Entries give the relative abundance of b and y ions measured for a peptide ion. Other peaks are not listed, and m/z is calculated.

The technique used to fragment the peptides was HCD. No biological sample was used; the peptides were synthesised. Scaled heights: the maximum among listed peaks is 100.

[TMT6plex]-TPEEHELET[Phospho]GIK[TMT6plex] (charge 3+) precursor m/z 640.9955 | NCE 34
331.218 11 b1
376.276 52 y1
412.211 64 b5++
476.732 100 b6++
489.360 10 y2
533.274 25 b7++
546.381 31 y3
557.313 15 b3
597.796 18 b8++
686.356 39 b4
727.395 2 y4
823.415 8 b5
952.457 5 b6
969.522 3 y6

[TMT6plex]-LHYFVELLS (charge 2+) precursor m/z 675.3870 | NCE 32
219.134 4 y2
343.254 2 b1
395.726 32 b4++
445.260 28 b5++
480.313 12 b2
509.782 100 b6++
566.324 15 b7++
643.377 15 b3
790.445 16 b4
889.513 8 b5
1018.556 20 b6
1131.640 5 b7

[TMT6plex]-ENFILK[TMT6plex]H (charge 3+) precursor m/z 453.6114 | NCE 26
156.077 52 y1
257.171 8 y2++
313.713 7 y3++
359.213 1 b1
370.255 2 y4++
473.256 17 b2
500.811 1 y6++
513.335 28 y2
602.379 100 b6++
620.324 52 b3
626.419 29 y3
733.408 24 b4
739.503 2 y4
846.492 6 b5

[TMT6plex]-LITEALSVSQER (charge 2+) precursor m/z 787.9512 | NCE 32
175.119 49 y1
304.162 4 y2
343.254 100 b1
432.220 5 y3
456.338 62 b2
519.252 13 y4
557.386 18 b3
618.321 7 y5
686.429 38 b4
705.353 22 y6
757.466 40 b5
818.437 18 y7
870.550 33 b6
889.474 41 y8
957.582 29 b7
1018.516 26 y9
1056.650 8 b8
1119.564 84 y10
1143.682 10 b9
1232.648 86 y11
1271.741 4 b10
1400.783 19 b11

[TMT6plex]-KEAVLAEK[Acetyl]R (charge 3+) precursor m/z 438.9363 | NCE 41
175.119 43 y1
345.224 59 y2
474.267 27 y3
487.308 96 b2
545.304 76 y4
558.345 100 b3
657.413 31 b4
658.388 60 y5
757.457 4 y6
828.494 2 y7